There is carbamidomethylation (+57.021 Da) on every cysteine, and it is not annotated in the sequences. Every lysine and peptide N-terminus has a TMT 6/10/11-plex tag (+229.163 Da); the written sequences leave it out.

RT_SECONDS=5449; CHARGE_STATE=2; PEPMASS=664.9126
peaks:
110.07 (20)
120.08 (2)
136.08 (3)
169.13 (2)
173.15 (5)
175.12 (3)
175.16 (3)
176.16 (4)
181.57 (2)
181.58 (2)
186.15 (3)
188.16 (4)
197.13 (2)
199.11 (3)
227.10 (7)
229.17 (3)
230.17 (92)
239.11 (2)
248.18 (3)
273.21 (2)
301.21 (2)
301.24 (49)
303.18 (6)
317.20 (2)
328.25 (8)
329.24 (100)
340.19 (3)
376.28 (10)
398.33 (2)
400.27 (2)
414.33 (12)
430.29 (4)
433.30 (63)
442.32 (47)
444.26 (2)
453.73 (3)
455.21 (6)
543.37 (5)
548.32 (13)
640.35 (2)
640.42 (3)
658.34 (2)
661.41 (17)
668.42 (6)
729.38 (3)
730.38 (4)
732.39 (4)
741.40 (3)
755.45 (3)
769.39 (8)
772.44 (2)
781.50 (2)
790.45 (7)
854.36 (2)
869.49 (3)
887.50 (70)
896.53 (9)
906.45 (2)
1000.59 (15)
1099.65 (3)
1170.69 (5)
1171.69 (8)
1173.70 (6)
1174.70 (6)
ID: VITPDTPK
Assignment confidence: 75%
Competing matches: none close
Neutral mass: 1327.811 Da
Fragment annotation: 199.11 -> internal TP, 230.17 -> tag ion, 301.24 -> a1+, 329.24 -> b1+, 376.28 -> y1+, 414.33 -> a2+, 442.32 -> b2+, 444.26 -> y6++, 543.37 -> b3+, 640.42 -> b4+, 755.45 -> b5+, 869.49 -> y6-H2O+, 887.50 -> y6+, 1000.59 -> y7+

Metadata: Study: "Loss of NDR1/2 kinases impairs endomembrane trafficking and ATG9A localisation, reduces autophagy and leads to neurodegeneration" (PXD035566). Species sampled: Mus musculus. Experimental condition: strain: C57BL/6J background; material: hippocampus; time: postnatal day 20; extract: total proteome (phospho-enrichment flow-through), high-pH reversed-phase fraction; tmt mix: 5 control and 5 Ndr1/2 double knockout hippocampi; fraction: high-pH fraction 4. The proteins had been digested by trypsin. Run on Orbitrap Eclipse, fragmented with HCD.